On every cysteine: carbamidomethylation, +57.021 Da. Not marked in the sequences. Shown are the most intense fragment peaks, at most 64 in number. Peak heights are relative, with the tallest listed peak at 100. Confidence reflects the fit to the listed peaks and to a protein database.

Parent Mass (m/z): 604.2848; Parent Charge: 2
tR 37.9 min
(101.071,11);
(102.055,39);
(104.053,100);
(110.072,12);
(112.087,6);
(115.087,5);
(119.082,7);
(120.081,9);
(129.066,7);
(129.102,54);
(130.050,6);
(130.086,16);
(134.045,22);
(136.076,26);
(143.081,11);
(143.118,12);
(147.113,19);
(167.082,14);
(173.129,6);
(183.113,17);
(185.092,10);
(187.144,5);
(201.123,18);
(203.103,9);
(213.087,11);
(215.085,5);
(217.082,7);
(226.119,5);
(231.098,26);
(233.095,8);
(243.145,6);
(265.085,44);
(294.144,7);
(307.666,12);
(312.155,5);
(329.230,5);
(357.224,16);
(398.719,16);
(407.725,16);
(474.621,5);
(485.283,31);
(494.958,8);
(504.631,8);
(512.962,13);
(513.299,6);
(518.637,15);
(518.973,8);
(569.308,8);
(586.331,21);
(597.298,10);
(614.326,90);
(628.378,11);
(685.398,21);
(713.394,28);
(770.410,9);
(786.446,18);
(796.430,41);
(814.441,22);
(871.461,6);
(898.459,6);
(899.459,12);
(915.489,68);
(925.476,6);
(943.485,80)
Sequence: RTVQEVTEMD - firm, 99%
Mods: none
Molecular formula: C48H82N14O20S
Calculated monoisotopic mass: 1206.5551 Da
Precursor mass error: -0.0 ppm
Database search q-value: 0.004
Protein: Epiplakin (Eppk1, Q8R0W0)
Organism: Mus musculus
Precursor neutral mass: 1206.555 Da
Marked peaks:
- Imm-Q, 101.071
- Imm-E, 102.055
- Imm-M, 104.053
- Imm-R-NH3, 112.087
- y1, 134.045
- int TV-CO, 173.129
- int TV-H2O, 183.113
- int TV, 201.123
- int TE-CO, 203.103
- int TE-H2O, 213.087
- int TE, 231.098
- y2, 265.085
- b5^2, 307.666
- a3, 329.230
- b3, 357.224
- b7-H2O^2, 398.719
- b7^2, 407.725
- b4, 485.283
- a5, 586.331
- b5-NH3, 597.298
- b5, 614.326
- a6, 685.398
- b6, 713.394
- a7, 786.446
- b7-H2O, 796.430
- b7, 814.441
- a8, 915.489
- b8-H2O, 925.476
- b8, 943.485

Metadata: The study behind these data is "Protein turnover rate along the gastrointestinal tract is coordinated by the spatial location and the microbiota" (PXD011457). Material from Mus musculus was analysed. Recorded for this sample: fraction: SAX fraction pH 11. Proteolysis: trypsin. Precursor fragmentation: HCD.